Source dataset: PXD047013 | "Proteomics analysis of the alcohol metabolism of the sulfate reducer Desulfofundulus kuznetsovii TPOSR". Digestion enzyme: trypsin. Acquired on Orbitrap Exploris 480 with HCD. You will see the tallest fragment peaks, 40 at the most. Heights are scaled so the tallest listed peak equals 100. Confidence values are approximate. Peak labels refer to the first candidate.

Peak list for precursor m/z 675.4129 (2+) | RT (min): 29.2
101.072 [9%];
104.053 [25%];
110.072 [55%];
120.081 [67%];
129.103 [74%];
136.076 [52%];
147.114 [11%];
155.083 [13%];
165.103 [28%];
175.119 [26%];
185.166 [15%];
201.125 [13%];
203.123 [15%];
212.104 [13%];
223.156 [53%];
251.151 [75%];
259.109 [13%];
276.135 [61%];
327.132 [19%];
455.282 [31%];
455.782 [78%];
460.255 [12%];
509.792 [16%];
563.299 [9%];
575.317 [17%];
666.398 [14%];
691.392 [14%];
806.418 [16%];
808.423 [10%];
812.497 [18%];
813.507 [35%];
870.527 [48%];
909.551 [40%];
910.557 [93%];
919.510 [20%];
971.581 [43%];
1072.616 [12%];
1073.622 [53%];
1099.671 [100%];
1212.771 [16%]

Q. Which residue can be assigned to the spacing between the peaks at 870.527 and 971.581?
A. The two peaks differ by 101.054; this matches threonine (T), residue mass 101.048.

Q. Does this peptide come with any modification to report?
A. The answer is no.

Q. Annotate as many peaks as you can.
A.
* 101.072 = imm Q
* 104.053 = imm M
* 110.072 = imm H
* 175.119 = y1
* 223.156 = a2
* 251.151 = b2
* 666.398 = precursor-H2O++
* 870.527 = y7
* 971.581 = y8
* 1099.671 = y9
* 1212.771 = y10

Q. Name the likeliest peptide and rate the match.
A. HLKTPLQMLLR (confidence 99%)